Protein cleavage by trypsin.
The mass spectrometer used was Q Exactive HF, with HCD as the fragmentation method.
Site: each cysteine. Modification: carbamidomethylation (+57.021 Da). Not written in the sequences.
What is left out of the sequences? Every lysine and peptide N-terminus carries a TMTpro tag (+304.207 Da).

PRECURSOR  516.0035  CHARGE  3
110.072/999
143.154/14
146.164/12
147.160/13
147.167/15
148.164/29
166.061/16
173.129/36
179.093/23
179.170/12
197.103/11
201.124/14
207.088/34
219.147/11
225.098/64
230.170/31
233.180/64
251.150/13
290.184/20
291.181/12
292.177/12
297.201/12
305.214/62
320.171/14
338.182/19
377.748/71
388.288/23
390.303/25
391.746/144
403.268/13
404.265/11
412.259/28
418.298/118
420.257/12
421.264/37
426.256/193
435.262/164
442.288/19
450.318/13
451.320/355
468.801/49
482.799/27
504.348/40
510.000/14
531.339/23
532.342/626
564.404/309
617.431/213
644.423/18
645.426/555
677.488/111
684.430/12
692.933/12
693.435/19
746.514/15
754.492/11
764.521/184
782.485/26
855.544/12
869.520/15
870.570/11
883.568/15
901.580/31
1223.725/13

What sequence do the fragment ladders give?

The precursor is at m/z 516.0035, its charge is 3+, and its neutral mass is 1544.989 Da.

y-ion ladder, read starting at the C-terminus, from H2O plus a proton (19.018):
y1 451.320: +432.302 = K(+304.21)
y2 564.404: +113.084 = L/I
y3 677.488: +113.084 = L/I
y4 764.521: +87.033 = S
y5 901.580: +137.059 = H
Remaining mass between the last y ion and MH+: 644.42 = an unresolved gap

The b-ion series, read from the N-terminus, with a start of 1.007 (one proton):
b1 418.298: +417.291 = L/I with the terminal +304.21
b2 532.342: +114.044 = N
b3 645.426: +113.084 = L/I
b4 782.485: +137.059 = H
b5 869.520: +87.035 = S
Remainder from the last b ion to MH+ minus water: 658.47 = an unresolved gap

The peptide matched here is LNIHSIIK; its mass is calculated as 1544.990 Da. The steps do not tell L from I, so the letters chosen there are not shown by the ladders.

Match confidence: 99%
Annotated peaks: 110.072 immonium H; 532.342 b(2); 645.426 b(3); 451.320 y(1); 564.404 y(2); 617.431 a(3); 426.256 b(5)-H2O++; 764.521 y(4); 435.262 b(5)++; 391.746 b(4)++; 418.298 b(1); 677.488 y(3); 225.098 int(HS); 305.214 whole tag; 504.348 a(2); 173.129 int(SI-CO); 207.088 int(HS-H2O); 901.580 y(5); 482.799 b(6)-H2O++; 782.485 b(4); 390.303 a(1); 338.182 int(IHS); 442.288 y(5)-H2O++; 869.520 b(5); 883.568 y(5)-H2O; 746.514 y(4)-H2O; 201.124 int(SI); 510.000 prec-H2O+++; 320.171 int(IHS-H2O); 251.150 int(IH); 754.492 a(4); 197.103 int(HS-CO)